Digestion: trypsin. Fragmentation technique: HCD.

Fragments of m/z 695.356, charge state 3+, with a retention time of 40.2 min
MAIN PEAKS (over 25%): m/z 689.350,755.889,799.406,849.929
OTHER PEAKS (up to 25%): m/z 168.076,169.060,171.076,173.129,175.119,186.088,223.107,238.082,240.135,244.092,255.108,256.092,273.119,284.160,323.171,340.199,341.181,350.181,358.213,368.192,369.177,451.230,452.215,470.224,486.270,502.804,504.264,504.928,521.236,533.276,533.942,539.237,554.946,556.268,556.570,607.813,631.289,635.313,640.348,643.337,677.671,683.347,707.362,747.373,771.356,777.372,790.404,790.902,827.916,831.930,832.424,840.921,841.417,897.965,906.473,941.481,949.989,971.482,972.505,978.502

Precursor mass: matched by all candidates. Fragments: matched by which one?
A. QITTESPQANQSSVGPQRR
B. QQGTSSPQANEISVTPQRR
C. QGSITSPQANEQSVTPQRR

C

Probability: 99%
Assignments:
- parent-H2O 3+, 689.350
- y15 2+, 849.929
- y13 2+, 755.889
- b8, 799.406
- y17 2+, 949.989
- y16 2+, 906.473
- y18 2+, 978.502
- b5-NH3, 470.224
- b3-H2O, 255.108
- b3, 273.119
- b2, 186.088
- b2-H2O, 168.076
- y14-NH3 2+, 790.902
- y11 2+, 643.337
- y13-NH3 2+, 747.373
- b4-NH3, 369.177
- b2-NH3, 169.060
- y15-NH3 2+, 841.417
- y1, 175.119
- y12 2+, 707.362
- b3-NH3, 256.092
- b4-H2O, 368.192
- y10 2+, 607.813
- y15-H2O 2+, 840.921
- y8 2+, 486.270
- b6-H2O, 556.268
- y17-NH3 2+, 941.481
- y16-NH3 2+, 897.965
- y5-NH3, 640.348
- y14-H2O 2+, 790.404
- int. NE, 244.092